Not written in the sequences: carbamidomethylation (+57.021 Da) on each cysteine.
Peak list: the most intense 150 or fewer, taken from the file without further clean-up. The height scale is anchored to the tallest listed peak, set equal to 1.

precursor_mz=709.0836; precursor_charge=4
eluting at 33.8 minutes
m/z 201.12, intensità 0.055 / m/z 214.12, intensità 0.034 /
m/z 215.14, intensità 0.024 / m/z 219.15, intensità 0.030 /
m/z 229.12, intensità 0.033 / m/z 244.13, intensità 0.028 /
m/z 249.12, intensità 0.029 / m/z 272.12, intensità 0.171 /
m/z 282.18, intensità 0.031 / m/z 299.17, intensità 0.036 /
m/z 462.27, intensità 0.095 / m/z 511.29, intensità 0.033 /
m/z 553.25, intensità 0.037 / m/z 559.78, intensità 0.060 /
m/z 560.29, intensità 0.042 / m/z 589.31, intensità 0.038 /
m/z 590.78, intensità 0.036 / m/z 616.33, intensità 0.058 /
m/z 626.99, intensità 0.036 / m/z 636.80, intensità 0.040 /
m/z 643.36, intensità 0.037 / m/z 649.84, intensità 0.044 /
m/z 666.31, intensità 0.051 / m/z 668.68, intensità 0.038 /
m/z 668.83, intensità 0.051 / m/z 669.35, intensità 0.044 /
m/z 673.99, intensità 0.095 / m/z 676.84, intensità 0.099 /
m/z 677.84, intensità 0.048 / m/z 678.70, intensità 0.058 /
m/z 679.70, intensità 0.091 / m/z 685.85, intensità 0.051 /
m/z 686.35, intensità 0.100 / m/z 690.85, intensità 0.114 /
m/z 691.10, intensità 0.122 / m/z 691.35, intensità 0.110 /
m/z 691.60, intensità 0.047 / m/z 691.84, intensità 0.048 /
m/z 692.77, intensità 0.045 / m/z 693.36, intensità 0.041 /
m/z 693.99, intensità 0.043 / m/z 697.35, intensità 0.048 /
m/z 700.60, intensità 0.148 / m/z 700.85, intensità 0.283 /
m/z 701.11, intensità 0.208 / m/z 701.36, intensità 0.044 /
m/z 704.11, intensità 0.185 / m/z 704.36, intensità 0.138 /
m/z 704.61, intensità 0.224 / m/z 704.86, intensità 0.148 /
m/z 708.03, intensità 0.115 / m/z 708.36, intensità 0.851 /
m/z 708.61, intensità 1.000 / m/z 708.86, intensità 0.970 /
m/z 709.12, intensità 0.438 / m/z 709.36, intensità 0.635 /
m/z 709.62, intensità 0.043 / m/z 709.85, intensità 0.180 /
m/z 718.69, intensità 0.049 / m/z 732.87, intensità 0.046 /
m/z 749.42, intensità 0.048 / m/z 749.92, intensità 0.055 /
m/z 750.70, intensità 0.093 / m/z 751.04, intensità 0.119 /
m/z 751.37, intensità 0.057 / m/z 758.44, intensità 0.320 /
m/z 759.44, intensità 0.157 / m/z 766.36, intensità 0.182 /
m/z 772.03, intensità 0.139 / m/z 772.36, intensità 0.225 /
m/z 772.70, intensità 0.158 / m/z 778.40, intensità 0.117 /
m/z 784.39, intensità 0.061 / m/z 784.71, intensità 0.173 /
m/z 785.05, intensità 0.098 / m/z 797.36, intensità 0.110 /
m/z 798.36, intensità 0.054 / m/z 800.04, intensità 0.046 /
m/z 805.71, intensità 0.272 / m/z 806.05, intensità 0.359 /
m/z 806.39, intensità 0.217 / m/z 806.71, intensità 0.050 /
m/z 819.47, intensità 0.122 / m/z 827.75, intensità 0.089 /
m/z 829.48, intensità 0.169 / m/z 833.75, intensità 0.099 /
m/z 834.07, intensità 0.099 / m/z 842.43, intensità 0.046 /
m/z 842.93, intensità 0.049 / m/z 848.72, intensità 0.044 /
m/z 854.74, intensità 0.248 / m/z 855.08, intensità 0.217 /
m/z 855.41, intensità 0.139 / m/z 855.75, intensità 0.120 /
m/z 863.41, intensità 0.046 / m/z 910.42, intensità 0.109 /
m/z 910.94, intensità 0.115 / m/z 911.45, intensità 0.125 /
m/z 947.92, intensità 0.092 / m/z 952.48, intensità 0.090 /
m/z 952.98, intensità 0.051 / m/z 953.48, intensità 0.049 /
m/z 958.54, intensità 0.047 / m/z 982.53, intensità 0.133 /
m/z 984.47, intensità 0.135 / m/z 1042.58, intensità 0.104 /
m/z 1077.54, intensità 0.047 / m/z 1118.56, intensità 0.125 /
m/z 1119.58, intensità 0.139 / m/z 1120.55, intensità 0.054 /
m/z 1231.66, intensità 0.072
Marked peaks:
y4	462.27
y7	819.47
y8	982.53
y9^2+	560.29
y11^2+	685.85
y14^2+	842.43
y16^2+	984.47
y18^3+	718.69
y19^3+	772.03
y20^3+	805.71
y21^3+	854.74
b3	272.12
y11-H2O^2+	676.84
y16-CH4SO^2+	952.48
a3	244.13
y19^3+ iso1	772.36
y19^3+ iso2	772.70
y20^3+ iso1	806.05
y20^3+ iso2	806.39
y14^2+ iso1	842.93
y21^3+ iso1	855.08
y21^3+ iso2	855.41
y21^3+ iso3	855.75
y16-CH4SO^2+ iso1	952.98
y16-CH4SO^2+ iso2	953.48
Proposed sequence: GDVFTCSVM(ox)HEALHNHYTQKSISR, strong
Theoretical neutral mass: 2832.3072 Da | Intensity explained: 23% | Backbone bonds with an ion: 11 of 23 | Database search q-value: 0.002 | Neutral mass: 2832.305 Da | Stretches of unproven order: G1-V3, S7-V8, M9-H10, E11-L13, H14-N15, T18-K20, S21-R24

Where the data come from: Origin (species): Homo sapiens. Sample details: strain: THP-1; material: nuclear lysate; treatment: anti-QKI5 immunoprecipitation. Protein digestion was performed with trypsin. Spectra from Q Exactive, fragmentation method HCD.